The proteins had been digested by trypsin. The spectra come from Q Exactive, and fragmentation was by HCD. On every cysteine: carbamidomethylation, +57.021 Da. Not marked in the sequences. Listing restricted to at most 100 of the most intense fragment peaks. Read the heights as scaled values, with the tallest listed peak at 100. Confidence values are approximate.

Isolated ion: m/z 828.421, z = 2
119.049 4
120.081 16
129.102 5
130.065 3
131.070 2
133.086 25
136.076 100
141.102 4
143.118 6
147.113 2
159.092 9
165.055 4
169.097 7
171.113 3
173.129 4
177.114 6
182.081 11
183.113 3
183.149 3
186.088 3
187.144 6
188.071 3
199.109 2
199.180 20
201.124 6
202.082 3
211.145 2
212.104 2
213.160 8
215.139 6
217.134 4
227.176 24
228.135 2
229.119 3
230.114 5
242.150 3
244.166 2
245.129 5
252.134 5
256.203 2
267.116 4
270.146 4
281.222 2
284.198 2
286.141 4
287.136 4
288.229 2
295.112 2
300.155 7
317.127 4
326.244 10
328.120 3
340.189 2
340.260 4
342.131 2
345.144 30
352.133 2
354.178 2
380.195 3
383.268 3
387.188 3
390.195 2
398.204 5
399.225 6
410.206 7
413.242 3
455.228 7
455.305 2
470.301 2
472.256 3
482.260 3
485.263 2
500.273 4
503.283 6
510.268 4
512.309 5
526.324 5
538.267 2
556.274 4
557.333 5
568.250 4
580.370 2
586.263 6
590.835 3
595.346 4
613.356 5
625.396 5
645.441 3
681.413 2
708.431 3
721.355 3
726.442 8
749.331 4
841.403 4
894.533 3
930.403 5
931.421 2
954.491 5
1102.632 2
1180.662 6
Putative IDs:
1. LIIGEVTPATQGMYY	0.99
Modified residues: none
Formula: C76H118N16O23S
Explained intensity: 49%
Bond coverage: 9 of 14
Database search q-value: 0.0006
Precursor neutral mass: 1654.827 Da
Cleavage: one end was not made by the enzyme
Residues the ladder does not order: G4-E5, P8-A9, T10-G12
What each peak is:
  136.076 imm Y
  345.144 y2
  227.176 b2
  199.180 a2
  182.081 y1
  726.442 b7
  455.228 int. PATQG
  300.155 int. IGE
  586.263 int. PATQGM
  399.225 int. IGEV
  1180.662 b12
  398.204 int. PATQ
  625.396 b6
  252.134 int. TPA-H2O
  526.324 b5
  930.403 y8
  340.260 b3
  286.141 int. GEV
  317.127 int. QGM
  270.146 int. TPA
  287.136 int. TQG
  413.242 int. IIGE
  708.431 b7-H2O
  894.533 b9
  387.188 int. GEVT
  284.198 int. IIG
  352.133 int. GMY